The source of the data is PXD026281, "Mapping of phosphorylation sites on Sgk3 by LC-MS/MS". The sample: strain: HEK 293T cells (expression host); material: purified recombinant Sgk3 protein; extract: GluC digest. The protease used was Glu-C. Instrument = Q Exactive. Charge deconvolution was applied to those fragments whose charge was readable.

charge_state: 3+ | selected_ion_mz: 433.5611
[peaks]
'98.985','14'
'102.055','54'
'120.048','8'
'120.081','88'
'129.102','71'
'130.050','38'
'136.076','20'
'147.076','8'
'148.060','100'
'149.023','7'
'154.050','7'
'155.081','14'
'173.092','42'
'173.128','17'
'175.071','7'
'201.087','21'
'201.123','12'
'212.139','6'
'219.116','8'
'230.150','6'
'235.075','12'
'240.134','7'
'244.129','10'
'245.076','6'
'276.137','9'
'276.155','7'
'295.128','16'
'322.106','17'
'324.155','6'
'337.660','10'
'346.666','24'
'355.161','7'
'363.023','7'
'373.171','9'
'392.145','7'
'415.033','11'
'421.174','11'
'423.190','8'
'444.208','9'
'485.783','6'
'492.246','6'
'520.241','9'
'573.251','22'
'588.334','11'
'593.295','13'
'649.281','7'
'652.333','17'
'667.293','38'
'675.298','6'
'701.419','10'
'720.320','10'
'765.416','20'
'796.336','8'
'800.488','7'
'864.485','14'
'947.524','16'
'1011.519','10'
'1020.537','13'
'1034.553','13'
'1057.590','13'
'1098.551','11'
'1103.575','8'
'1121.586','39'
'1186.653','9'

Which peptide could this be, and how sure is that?
1) ISSM[Oxidation]VLTKM[Oxidation]KE: 99%

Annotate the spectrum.
102.055 Imm-E
130.050 y1-H2O
148.060 y1
173.128 a2
201.123 b2
276.155 y2
322.106 internal-SSM[Oxidation]
421.174 internal-SSM[Oxidation]V
423.190 y3
588.334 y5-CH4SO
593.295 y10^2
652.333 y5
701.419 y6-CH4SO
765.416 y6
800.488 y7-CH4SO
864.485 y7
947.524 y8-CH4SO
1011.519 y8
1034.553 y9-CH4SO
1098.551 y9
1121.586 y10-CH4SO

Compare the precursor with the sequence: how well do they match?
A theoretical m/z of 433.5613 puts the error at -0.5 ppm.